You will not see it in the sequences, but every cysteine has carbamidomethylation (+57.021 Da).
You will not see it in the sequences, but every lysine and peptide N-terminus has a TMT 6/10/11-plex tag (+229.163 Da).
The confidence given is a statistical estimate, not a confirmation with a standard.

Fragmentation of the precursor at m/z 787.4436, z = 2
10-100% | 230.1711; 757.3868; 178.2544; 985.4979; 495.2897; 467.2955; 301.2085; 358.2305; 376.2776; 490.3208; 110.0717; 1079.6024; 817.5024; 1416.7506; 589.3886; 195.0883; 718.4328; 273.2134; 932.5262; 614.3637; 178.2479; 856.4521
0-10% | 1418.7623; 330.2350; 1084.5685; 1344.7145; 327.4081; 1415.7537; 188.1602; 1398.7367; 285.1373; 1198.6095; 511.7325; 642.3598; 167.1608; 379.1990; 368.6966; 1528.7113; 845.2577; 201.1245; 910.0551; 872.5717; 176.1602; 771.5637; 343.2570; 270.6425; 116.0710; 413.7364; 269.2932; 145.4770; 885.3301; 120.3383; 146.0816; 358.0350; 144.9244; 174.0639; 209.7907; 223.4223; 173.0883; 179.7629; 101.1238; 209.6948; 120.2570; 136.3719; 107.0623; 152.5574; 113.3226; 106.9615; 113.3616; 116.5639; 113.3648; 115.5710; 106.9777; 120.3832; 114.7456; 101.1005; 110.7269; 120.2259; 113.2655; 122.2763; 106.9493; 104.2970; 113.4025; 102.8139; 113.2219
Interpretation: AGHFDVEVNK - very strong
Organism: Desulfitobacterium hafniense
Measured neutral mass: 1572.873 Da
Cleavage: one end was not made by the enzyme
Order not fixed by the main ion series: none
Peak annotations:
- 376.28: y1
- 490.32: y2
- 589.39: y3
- 718.43: y4
- 817.50: y5
- 932.53: y6
- 1079.60: y7
- 301.21: b1
- 358.23: b2
- 495.29: b3
- 642.36: b4
- 757.39: b5
- 379.20: b5^2
- 856.45: b6
- 985.50: b7
- 1084.57: b8
- 1198.61: b9
- 273.21: a1
- 330.24: a2
- 467.30: a3
- 614.36: a4
- 195.09: internal-GH
- 285.14: internal-HF
- 110.07: H immonium
- 230.17: whole tag

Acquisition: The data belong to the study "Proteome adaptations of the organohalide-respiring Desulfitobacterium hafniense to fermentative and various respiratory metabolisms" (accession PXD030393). The sample derives from Desulfitobacterium hafniense DCB-2. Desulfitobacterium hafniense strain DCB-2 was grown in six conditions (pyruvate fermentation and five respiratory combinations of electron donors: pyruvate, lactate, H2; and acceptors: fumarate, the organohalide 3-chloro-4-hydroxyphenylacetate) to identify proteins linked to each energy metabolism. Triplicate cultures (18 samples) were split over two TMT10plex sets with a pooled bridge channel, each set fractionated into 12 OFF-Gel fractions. Recorded for this sample: strain: DCB-2; material: cells; extract: OFF-Gel peptide fraction; fraction: 05. Proteins were digested with trypsin. Spectra were acquired by HCD fragmentation; the instrument was Orbitrap Fusion Lumos.